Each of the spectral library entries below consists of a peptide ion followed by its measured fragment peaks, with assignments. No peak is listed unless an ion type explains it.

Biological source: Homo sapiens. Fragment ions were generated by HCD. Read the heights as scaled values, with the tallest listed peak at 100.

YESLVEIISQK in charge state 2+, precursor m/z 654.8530
129.1023/9 <y1-H2O>
130.0858/3 <y1-NH3>
136.0753/100 <Imm-Y>
147.1124/7 <y1>
173.1279/9 <SL-CO internal>
201.1227/8 <SL internal>
216.0966/3 <SQ internal>
229.1179/9 <VE internal>
258.1430/4 <y2-NH3>
265.1173/90 <a2>
275.1706/7 <y2>
293.1118/45 <b2>
300.1918/3 <SLV internal>
342.2003/9 <LVE internal>
362.1338/28 <b3-H2O>
362.2014/40 <y3>
380.1438/18 <b3>
429.2312/11 <ESLV internal>
475.2187/7 <b4-H2O>
475.2861/22 <y4>
588.3700/19 <y5>
699.4025/8 <y6-H2O>
717.4128/34 <y6>
816.4801/28 <y7>
929.5587/10 <y8>
1016.5953/40 <y9>
Confidence: almost certain